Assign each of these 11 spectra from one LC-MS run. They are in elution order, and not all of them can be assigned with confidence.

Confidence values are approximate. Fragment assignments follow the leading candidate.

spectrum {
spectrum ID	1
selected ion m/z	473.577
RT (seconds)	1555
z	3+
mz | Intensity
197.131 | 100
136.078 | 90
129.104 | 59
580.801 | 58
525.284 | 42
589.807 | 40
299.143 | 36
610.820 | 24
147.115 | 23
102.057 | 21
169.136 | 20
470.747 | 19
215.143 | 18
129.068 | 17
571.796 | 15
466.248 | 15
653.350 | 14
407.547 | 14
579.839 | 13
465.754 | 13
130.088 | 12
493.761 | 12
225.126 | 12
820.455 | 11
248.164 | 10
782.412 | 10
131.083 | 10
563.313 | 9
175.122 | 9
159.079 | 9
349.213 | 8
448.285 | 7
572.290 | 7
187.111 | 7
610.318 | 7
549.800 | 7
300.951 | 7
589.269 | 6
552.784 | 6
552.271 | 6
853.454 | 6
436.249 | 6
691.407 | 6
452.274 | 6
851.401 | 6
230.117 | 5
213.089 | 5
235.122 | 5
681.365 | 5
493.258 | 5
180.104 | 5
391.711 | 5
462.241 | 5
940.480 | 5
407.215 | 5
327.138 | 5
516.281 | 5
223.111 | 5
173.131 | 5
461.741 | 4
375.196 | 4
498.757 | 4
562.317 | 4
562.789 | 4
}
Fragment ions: {"136.078": "immonium Y", "147.115": "y1+", "215.143": "y4-H2O++", "130.088": "y1-NH3+", "589.269": "y9++", "851.401": "y7+", "562.317": "y5+"}
Ranked matches:
1. IKYYEC[+57.0215]DATKK: fairly high
Mods: carbamidomethylation on C6 | Backbone bonds with an ion: 4 of 10 | Residues the ladder does not order: I1-K2, E5-C6, D7-K10

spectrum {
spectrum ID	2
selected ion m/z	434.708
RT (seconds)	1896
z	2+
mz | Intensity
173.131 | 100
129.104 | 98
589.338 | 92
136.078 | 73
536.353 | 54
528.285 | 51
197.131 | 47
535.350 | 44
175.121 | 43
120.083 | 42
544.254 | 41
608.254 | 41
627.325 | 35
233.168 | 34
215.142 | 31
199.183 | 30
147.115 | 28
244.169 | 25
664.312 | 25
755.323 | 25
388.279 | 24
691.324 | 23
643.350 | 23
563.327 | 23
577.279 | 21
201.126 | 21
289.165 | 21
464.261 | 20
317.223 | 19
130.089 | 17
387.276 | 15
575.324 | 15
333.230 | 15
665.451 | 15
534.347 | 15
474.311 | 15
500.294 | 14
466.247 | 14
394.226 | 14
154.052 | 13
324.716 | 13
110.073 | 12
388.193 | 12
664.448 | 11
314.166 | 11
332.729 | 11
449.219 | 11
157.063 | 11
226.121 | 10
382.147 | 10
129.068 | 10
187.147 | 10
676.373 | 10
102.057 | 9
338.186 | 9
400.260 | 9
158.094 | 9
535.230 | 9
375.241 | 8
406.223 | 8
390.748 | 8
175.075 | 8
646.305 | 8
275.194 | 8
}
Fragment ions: {"175.121": "y1+", "120.083": "immonium F", "608.254": "y5+", "233.168": "a2+", "755.323": "y6+", "289.165": "y2+", "158.094": "y1-NH3+"}
Ranked matches:
1. IFGM[+15.9949]DNR: fairly high
Mods: oxidation on M4 | Backbone bonds with an ion: 4 of 6 | Residues the ladder does not order: G3-D5

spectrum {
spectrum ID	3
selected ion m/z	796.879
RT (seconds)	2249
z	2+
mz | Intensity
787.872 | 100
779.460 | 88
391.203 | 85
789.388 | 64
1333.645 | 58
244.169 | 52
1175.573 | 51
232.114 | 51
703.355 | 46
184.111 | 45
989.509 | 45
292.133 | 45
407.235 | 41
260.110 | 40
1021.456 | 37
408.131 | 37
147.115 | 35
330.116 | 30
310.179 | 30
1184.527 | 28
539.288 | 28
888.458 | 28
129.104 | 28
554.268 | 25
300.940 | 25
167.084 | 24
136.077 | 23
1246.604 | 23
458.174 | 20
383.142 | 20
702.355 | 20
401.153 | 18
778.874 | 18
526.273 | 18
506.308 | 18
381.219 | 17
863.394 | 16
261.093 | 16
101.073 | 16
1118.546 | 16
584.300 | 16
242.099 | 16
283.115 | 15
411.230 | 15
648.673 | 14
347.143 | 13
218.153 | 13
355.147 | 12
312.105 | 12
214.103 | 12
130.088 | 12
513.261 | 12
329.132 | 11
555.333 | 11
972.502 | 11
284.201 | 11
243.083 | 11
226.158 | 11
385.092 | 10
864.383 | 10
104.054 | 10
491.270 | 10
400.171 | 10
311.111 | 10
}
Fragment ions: {"787.872": "p-H2O++", "789.388": "y7+", "1333.645": "y13+", "1175.573": "y11+", "232.114": "a2+", "989.509": "y9+", "292.133": "int(YGA)", "260.110": "b2+", "147.115": "y1+", "330.116": "b3-NH3+", "310.179": "y2+", "539.288": "y5+", "888.458": "y8+", "129.104": "y1-H2O+", "136.077": "immonium Y", "1246.604": "y12+", "458.174": "b5-NH3+", "702.355": "y6+", "401.153": "b4-NH3+", "101.073": "a1+", "1118.546": "y10+", "242.099": "b2-H2O+", "411.230": "y3+", "347.143": "b3+", "130.088": "y1-NH3+", "329.132": "b3-H2O+", "243.083": "b2-NH3+", "104.054": "immonium M", "400.171": "b4-H2O+"}
Ranked matches:
1. QMSAGETVSYGATYK: high
Mods: none | Backbone bonds with an ion: 12 of 14 | Residues the ladder does not order: Q1-M2, G11-A12

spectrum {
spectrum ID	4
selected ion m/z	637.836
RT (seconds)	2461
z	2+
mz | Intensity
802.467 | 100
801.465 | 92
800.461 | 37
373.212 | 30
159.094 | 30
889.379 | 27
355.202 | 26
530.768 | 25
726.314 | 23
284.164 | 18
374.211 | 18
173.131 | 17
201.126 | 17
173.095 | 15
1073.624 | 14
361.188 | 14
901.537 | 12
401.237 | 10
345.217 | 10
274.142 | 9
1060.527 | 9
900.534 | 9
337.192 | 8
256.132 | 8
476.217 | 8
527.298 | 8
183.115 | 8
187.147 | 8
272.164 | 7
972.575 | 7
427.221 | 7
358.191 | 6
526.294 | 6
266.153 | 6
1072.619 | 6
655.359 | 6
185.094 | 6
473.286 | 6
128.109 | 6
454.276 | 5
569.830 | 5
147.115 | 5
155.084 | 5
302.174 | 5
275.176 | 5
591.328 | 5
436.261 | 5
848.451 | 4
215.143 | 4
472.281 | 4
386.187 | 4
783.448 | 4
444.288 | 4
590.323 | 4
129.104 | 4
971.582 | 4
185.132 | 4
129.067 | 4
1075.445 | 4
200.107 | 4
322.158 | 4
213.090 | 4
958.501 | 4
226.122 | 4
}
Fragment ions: {"530.768": "y10++", "1060.527": "y10+", "187.147": "a2+", "427.221": "b4+", "147.115": "y1+", "302.174": "y3-NH3+", "848.451": "y8+", "215.143": "b2+", "129.104": "y1-H2O+"}
Ranked matches:
1. LTPDELEASATK: fairly high
Mods: none | Backbone bonds with an ion: 3 of 11 | Residues the ladder does not order: L1-T2, P3-D4, E5-T11
Likely interfering peptide: VTTAVPLTDVQK, 2+, precursor 636.37. Ions: b2+ 201.126, y2+ 275.176, b4+ 373.212, b5+ 472.281, y5+ 590.323, y7+ 800.461

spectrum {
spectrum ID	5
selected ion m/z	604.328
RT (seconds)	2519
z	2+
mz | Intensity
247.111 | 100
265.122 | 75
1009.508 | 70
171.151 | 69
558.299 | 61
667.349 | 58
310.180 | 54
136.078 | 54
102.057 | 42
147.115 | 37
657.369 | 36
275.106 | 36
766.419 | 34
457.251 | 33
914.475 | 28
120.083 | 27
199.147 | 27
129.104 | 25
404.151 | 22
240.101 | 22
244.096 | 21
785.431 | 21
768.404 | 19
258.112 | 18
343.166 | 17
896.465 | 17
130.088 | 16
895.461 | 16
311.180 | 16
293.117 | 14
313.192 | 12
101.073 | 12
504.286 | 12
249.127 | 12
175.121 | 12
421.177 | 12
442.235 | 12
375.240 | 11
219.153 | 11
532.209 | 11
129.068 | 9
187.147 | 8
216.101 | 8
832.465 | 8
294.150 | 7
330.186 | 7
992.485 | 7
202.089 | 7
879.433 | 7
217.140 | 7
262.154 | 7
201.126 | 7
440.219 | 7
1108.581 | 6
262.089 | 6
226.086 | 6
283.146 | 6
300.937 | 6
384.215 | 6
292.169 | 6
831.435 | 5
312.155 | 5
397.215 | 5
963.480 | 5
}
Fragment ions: {"1009.508": "y8+", "171.151": "a2+", "667.349": "y5+", "136.078": "immonium Y", "102.057": "immonium E", "766.419": "y6+", "199.147": "b2+", "343.166": "int(VNE)", "896.465": "y7+ M+1", "895.461": "y7+", "313.192": "b3+", "504.286": "y4+", "175.121": "y1+", "442.235": "b4+", "375.240": "y3+", "992.485": "y8-NH3+", "262.154": "y2+", "1108.581": "y9+"}
Ranked matches:
1. VVNEVYELSR: high
Mods: none | Backbone bonds with an ion: 9 of 9 | Residues the ladder does not order: none

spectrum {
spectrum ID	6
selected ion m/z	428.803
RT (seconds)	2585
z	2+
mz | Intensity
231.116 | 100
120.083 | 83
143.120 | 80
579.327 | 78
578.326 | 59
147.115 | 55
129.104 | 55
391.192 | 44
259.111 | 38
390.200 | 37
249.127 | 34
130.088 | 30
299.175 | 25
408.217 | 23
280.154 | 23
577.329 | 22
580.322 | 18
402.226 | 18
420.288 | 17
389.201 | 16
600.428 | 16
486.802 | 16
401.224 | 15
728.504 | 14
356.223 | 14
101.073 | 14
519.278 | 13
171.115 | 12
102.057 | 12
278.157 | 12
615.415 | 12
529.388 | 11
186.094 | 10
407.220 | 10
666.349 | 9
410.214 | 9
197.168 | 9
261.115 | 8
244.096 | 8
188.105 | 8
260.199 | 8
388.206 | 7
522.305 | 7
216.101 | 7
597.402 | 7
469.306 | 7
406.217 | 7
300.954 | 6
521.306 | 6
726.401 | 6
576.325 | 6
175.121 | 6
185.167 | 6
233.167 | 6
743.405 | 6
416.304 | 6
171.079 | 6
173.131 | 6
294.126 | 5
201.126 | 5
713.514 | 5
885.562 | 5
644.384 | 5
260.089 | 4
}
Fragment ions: {"147.115": "y1+", "129.104": "y1-H2O+", "130.088": "y1-NH3+", "420.288": "p-NH3++", "728.504": "y6+", "102.057": "immonium E", "615.415": "y5+", "260.199": "y2+", "597.402": "b5+"}
Ranked matches:
1. KIELLIK: medium
2. KLLELIK: very low
The evidence is split between these peptides.
Likely interfering peptide: NTVSGDIALLKR, 3+, precursor 429.59. Ions: y1+ 175.121, b2+ 216.101, y3+ 416.304, y4+ 529.388, y5+ 600.428, y6+ 713.514, y8+ 885.562

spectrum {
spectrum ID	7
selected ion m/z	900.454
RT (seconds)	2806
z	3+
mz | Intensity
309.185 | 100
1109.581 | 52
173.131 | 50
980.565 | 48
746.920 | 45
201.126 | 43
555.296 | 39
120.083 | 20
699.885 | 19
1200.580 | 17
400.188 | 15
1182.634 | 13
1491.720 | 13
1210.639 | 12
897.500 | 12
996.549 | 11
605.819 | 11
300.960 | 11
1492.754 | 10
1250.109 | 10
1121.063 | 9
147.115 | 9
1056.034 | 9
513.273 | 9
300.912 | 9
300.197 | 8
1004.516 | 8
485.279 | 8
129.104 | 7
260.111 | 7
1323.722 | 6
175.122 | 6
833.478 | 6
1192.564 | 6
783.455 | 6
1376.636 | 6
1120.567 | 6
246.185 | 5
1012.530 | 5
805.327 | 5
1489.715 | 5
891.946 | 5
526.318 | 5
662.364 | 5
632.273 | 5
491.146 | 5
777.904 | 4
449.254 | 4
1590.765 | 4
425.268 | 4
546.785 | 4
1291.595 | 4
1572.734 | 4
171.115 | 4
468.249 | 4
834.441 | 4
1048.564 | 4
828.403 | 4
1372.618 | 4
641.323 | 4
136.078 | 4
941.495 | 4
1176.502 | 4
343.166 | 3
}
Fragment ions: {"1109.581": "y10+", "173.131": "a2+", "201.126": "b2+", "555.296": "y10++", "1200.580": "y21++", "1210.639": "y11+", "897.500": "y8+", "605.819": "y11++", "1250.109": "y22++", "1121.063": "y20++ M+1", "1056.034": "y19++", "300.197": "b3+", "260.111": "int(VC[+57.0215])", "1323.722": "y12+", "175.122": "y1+", "783.455": "y7+", "1376.636": "b12+", "1120.567": "y20++", "1012.530": "y9+", "1489.715": "b13+", "526.318": "y4+", "662.364": "y12++", "632.273": "b11++", "449.254": "y8++", "1590.765": "b14+", "425.268": "y3+", "546.785": "y10-NH3++", "136.078": "immonium Y"}
Ranked matches:
1. SIVC[+57.0215]ETESGHYILTPDNGSLTHIR: high
Mods: carbamidomethylation on C4 | Backbone bonds with an ion: 14 of 23 | Residues the ladder does not order: S1-I2, T6-Y11, G18-L20, H22-I23

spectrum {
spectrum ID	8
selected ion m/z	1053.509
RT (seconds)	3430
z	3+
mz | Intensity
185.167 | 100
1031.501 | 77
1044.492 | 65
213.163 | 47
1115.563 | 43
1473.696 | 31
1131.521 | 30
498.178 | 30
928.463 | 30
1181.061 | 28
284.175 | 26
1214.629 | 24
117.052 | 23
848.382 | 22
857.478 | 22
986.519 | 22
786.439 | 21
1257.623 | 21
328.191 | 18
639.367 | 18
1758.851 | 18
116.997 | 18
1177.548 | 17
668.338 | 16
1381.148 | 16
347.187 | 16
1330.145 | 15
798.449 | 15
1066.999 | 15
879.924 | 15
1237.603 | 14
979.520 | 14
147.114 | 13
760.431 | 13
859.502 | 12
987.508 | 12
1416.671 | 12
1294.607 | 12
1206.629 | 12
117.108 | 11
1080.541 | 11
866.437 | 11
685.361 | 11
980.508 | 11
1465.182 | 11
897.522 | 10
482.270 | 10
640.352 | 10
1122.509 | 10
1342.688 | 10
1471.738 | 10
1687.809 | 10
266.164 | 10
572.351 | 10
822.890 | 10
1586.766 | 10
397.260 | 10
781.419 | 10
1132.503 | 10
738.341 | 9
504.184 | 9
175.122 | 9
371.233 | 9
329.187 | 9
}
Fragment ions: {"185.167": "a2+", "213.163": "b2+", "1115.563": "y9+", "1473.696": "y26++", "1131.521": "y19++", "1181.061": "y20++", "284.175": "y2+", "1214.629": "y10+", "857.478": "y7+", "986.519": "y8+", "786.439": "y6+", "639.367": "y5+", "1758.851": "y15+", "668.338": "b7-NH3+", "1330.145": "y23++", "798.449": "b8+", "1066.999": "y18++", "879.924": "y15++", "1237.603": "y21++", "147.114": "y1+", "1294.607": "y22++", "685.361": "b7+", "1465.182": "y26-NH3++", "897.522": "b9+", "482.270": "b5-H2O+", "1122.509": "y19-H2O++", "1342.688": "y11+", "1471.738": "b14+", "1687.809": "b16+", "266.164": "y2-H2O+", "1586.766": "y13+", "397.260": "y3+", "781.419": "b8-NH3+", "504.184": "int(VEC[+57.0215]D)", "371.233": "b4+"}
Ranked matches:
1. LVGTEANLVEC[+57.0215]DVATDEQVEEAFNQIHK: fairly high
Mods: carbamidomethylation on C11 | Backbone bonds with an ion: 22 of 27 | Residues the ladder does not order: L1-V2, G3-T4, C11-V13, N24-Q25

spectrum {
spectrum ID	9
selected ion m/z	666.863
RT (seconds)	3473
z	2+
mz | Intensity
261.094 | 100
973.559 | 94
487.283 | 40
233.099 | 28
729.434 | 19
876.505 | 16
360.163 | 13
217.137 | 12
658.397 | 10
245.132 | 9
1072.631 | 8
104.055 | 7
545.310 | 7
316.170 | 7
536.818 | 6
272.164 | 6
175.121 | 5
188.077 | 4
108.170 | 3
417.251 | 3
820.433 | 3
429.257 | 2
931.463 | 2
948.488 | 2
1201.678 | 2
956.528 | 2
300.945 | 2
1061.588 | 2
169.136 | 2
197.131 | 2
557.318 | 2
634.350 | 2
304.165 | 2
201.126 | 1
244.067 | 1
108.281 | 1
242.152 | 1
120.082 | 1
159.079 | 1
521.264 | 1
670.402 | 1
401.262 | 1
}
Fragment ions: {"261.094": "b2+", "973.559": "y8+", "487.283": "y8++", "233.099": "a2+", "729.434": "y6+", "876.505": "y7+", "360.163": "b3+", "217.137": "int(PF-CO)", "658.397": "y5+", "245.132": "int(PF)", "1072.631": "y9+", "104.055": "immonium M", "545.310": "y4+", "316.170": "int(PFA)", "536.818": "y9++", "175.121": "y1+", "417.251": "y3+", "429.257": "int(PFAL)", "1201.678": "y10+", "956.528": "y8-NH3+", "169.136": "int(VP-CO)", "197.131": "int(VP)", "557.318": "int(PFALQ)", "304.165": "y2+", "242.152": "int(LQ)", "120.082": "immonium F", "670.402": "int(PFALQL)"}
Ranked matches:
1. MEVPFALQLER: high
Mods: none | Backbone bonds with an ion: 10 of 10 | Residues the ladder does not order: none
Likely interfering peptide: TGLIQWLDTTGK, 2+, precursor 666.87. Ions: b2+ 159.079, b3+ 272.164, y5+ 521.264, y6+ 634.350, y7+ 820.433, y8+ 948.488

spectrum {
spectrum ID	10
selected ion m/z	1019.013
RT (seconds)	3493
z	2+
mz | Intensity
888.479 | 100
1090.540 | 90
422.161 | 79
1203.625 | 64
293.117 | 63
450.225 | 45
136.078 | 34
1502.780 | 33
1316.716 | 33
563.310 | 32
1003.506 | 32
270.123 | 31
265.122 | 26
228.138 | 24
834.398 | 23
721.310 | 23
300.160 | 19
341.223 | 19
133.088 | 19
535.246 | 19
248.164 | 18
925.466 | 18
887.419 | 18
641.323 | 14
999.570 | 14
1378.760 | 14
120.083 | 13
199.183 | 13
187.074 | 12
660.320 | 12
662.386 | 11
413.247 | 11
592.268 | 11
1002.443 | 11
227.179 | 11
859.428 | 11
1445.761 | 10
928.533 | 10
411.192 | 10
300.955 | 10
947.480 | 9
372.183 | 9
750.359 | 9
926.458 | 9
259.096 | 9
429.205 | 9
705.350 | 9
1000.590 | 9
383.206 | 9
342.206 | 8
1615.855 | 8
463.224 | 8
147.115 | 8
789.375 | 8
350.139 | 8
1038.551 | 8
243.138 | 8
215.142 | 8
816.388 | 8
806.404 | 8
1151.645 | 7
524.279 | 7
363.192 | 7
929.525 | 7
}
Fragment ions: {"888.479": "y8+", "1090.540": "y10+", "422.161": "b3+", "1203.625": "y11+", "293.117": "b2+", "450.225": "y4+", "136.078": "immonium Y", "1502.780": "y14+", "1316.716": "y12+", "563.310": "y5+", "1003.506": "y9+", "265.122": "a2+", "834.398": "b7+", "721.310": "b6+", "300.160": "int(ELG)", "535.246": "b4+", "248.164": "y2+", "641.323": "int(PEVISD)", "199.183": "int(LL-CO)", "187.074": "int(GE)", "662.386": "y6+", "413.247": "int(LGEL)", "592.268": "b5+", "227.179": "int(LL)", "1445.761": "y13+", "947.480": "b8+", "372.183": "int(EEL)", "259.096": "int(EE)", "429.205": "int(EELG)", "342.206": "int(EVI)", "1615.855": "y15+", "147.115": "y1+", "243.138": "int(EL)", "215.142": "int(EL-CO)", "816.388": "b7-H2O+", "806.404": "a7+", "363.192": "y3+"}
Ranked matches:
1. YEELGELLSDPEVISDTK: high
Mods: none | Backbone bonds with an ion: 15 of 17 | Residues the ladder does not order: Y1-E2, P11-E12

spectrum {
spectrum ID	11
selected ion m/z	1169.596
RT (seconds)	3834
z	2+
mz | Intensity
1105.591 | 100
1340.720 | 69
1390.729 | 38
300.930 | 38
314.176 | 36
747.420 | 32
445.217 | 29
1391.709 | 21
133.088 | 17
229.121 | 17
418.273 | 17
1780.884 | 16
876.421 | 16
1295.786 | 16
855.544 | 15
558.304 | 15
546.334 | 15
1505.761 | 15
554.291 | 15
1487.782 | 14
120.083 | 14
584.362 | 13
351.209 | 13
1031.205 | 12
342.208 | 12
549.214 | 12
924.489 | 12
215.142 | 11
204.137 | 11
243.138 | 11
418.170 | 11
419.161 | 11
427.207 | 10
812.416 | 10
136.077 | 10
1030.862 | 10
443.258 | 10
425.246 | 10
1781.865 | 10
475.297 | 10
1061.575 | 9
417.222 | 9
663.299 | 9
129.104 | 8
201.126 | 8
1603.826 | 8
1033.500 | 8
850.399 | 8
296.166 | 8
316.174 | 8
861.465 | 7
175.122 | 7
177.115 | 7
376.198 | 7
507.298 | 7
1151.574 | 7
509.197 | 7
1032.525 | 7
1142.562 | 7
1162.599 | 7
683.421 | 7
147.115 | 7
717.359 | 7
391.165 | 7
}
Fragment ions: {"1390.729": "y13+", "314.176": "b3+", "747.420": "y7+", "445.217": "b4+", "418.273": "y4+", "1780.884": "y16+", "558.304": "b5+", "1505.761": "y14+", "120.083": "immonium F", "215.142": "a2+", "204.137": "y2+", "243.138": "b2+", "427.207": "b4-H2O+", "1061.575": "y10+", "417.222": "a4+", "129.104": "y1-H2O+", "296.166": "b3-H2O+", "316.174": "int(IAM)", "861.465": "y8+", "147.115": "y1+", "391.165": "int(FQD)"}
Ranked matches:
1. EIAMIFQDPMTSLNPTMTIGK: high
Mods: none | Backbone bonds with an ion: 12 of 20 | Residues the ladder does not order: E1-I2, F6-Q7, P9-T11, S12-L13, P15-M17, T18-I19
Likely interfering peptide: DLLTEYDFPGDDTPVIAGSALK, 2+, precursor 1169.10. Ions: b2+ 229.121, b3+ 342.208, b4+ 443.258, y5+ 475.297, y6+ 546.334, b7+ 850.399, y9+ 855.544, y14+ 1340.720

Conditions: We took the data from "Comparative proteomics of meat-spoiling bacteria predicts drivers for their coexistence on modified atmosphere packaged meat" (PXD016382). The sample: material: bacterial cells; medium: meat simulation medium; time: exponential growth phase. The peptides result from digestion with trypsin. Run on Q Exactive HF-X, fragmented with HCD.